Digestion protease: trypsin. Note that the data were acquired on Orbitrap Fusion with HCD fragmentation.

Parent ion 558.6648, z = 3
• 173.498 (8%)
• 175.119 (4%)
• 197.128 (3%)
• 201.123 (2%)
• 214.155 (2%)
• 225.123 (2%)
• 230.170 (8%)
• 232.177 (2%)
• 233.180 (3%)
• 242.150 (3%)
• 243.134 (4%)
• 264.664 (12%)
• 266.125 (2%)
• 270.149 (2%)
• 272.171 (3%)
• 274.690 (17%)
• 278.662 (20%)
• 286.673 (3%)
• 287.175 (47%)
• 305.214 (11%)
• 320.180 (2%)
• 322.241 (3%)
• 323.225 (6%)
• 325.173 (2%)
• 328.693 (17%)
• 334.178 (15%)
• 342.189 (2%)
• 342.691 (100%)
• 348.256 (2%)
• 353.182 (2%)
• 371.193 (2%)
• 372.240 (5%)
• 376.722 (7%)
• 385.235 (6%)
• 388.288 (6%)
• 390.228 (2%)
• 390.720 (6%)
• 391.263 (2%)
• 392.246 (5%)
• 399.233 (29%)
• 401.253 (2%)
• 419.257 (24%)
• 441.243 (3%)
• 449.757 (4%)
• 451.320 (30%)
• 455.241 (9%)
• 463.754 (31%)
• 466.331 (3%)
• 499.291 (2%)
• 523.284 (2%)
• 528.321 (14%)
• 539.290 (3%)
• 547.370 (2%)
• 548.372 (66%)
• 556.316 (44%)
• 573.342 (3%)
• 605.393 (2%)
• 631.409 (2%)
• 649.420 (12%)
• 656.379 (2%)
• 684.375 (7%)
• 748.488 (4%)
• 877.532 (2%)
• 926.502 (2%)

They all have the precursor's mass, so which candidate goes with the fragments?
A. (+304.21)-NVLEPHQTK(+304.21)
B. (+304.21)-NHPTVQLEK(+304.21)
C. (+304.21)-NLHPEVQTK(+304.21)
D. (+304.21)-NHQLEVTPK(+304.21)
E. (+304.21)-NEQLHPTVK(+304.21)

Selected: D, (+304.21)-NHQLEVTPK(+304.21). The b and y ions that match come to 3 for A, 4 for B, 2 for C, 14 for D and 5 for E.

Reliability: 99%
Peak labels: 451.320 y1+ | 548.372 y2+ | 274.690 y2++ | 649.420 y3+ | 748.488 y4+ | 877.532 y5+ | 419.257 b1+ | 556.316 b2+ | 278.662 b2++ | 684.375 b3+ | 342.691 b3++ | 399.233 b4++ | 926.502 b5+ | 463.754 b5++ | 631.409 y3-H2O+ | 539.290 b2-NH3+ | 270.149 b2-NH3++ | 334.178 b3-NH3++ | 390.228 b4-H2O++ | 390.720 b4-NH3++ | 455.241 b5-NH3++ | 391.263 a1+ | 528.321 a2+ | 656.379 a3+ | 201.123 int VT | 214.155 int QL-CO | 225.123 int LE-H2O | 242.150 int QL | 243.134 int LE | 266.125 int HQ | 353.182 int QLE-H2O | 371.193 int QLE | 305.214 tag ion